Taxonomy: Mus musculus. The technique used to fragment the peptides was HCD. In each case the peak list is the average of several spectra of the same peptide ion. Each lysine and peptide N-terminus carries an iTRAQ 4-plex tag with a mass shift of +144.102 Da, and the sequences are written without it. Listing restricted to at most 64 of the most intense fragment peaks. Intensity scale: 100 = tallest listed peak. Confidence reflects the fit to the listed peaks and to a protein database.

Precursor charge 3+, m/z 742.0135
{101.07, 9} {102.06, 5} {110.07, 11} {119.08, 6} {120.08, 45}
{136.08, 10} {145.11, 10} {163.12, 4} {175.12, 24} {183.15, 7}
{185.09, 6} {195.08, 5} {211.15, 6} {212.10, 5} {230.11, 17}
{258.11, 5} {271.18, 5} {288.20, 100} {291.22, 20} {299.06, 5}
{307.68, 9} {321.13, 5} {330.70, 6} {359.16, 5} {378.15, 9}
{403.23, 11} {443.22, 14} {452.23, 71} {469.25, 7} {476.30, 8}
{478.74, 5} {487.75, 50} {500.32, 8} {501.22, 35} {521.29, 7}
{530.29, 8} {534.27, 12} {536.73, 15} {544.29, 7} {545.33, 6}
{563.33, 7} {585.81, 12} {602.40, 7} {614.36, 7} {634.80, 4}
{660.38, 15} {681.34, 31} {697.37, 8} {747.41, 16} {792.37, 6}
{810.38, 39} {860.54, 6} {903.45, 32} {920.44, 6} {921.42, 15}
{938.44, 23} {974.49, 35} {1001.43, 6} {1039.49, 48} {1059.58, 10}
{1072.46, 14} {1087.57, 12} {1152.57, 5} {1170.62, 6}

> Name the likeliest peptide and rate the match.
RMIS[Phospho]SSDAITQEFMDLR
Estimated probability: 85%
Other contenders: RMISS[Phospho]SDAITQEFMDLR (prob. 5%)
Same sequence; the site is what is uncertain.

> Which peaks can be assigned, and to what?
288.20  y2+
452.23  b7-H3PO4++
487.75  b8-H3PO4++
1039.49  y8+
120.08  imm F
810.38  y6+
501.22  b7++
974.49  b8-H3PO4+
903.45  b7-H3PO4+
681.34  y5+
175.12  y1+
938.44  y7+
230.11  internal-TQ
536.73  b8++
1072.46  b8+
534.27  y4+
1087.57  b9-H3PO4+
403.23  y3+
145.11  tag ion
101.07  imm Q
307.68  b4-H3PO4++
544.29  b9-H3PO4++
614.36  b4-H3PO4+
792.37  y6-H2O+
1001.43  b7+
545.33  b3+
1152.57  y9+
359.16  internal-TQE
258.11  internal-QE
102.06  imm E
271.18  y2-NH3+
212.10  internal-TQ-H2O
634.80  b10-H2O++

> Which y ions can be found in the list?
y1, y2, y3, y4, y5, y6, y7, y8 and y9.

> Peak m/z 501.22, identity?
Identity of m/z 501.22: b7++ - the first 7 residues (RMISSSD), charge 2+.

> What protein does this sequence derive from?
Microtubule-actin cross-linking factor 1, isoforms 1/2/3/4 (Macf1, Q9QXZ0), residues 1373 to 1389.

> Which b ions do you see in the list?
b3, b7 and b8.